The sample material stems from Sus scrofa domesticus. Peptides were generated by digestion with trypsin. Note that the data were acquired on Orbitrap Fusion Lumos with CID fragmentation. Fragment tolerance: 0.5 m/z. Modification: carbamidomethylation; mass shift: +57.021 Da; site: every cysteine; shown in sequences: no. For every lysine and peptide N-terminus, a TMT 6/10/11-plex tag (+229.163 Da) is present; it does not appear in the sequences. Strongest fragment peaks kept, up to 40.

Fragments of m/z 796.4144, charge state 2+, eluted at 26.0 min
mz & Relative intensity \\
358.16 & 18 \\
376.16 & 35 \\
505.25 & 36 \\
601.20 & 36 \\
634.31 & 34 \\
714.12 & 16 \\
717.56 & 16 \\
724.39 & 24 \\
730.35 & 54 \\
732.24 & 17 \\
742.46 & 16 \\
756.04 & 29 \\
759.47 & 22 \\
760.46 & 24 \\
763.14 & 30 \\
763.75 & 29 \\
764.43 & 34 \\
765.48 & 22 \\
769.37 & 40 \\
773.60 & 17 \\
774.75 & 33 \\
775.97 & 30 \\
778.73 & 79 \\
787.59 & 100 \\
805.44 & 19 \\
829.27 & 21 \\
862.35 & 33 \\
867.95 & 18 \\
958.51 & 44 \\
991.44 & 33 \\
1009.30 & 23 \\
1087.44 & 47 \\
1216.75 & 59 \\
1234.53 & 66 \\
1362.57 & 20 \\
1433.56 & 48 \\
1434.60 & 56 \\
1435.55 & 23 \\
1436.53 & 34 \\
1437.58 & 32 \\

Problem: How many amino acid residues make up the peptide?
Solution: Number of residues: 9.

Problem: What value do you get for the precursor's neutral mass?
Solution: Applying (m/z − 1.00728) × 2 yields 1590.814 Da.

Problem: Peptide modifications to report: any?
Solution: None to report.

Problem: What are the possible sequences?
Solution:
* QNEEVEEEK: very strong

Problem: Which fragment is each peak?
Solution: 358.16 is b1 | 376.16 is y1 | 505.25 is y2 | 601.20 is b3 | 634.31 is y3 | 730.35 is b4 | 763.14 is y4 | 787.59 is parent-H2O++ | 829.27 is b5 | 862.35 is y5 | 958.51 is b6 | 991.44 is y6 | 1087.44 is b7 | 1234.53 is y8

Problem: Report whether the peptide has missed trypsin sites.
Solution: Zero missed sites.

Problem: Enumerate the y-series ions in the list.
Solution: y1, y2, y3, y4, y5, y6 and y8.

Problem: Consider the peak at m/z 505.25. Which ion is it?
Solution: Assignment for m/z 505.25: y2, i.e. the last 2 residues (EK), charge 1+.

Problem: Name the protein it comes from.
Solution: Tubulin-specific chaperone C (TBCC, A0A4X1SFI3), residues 50 to 58.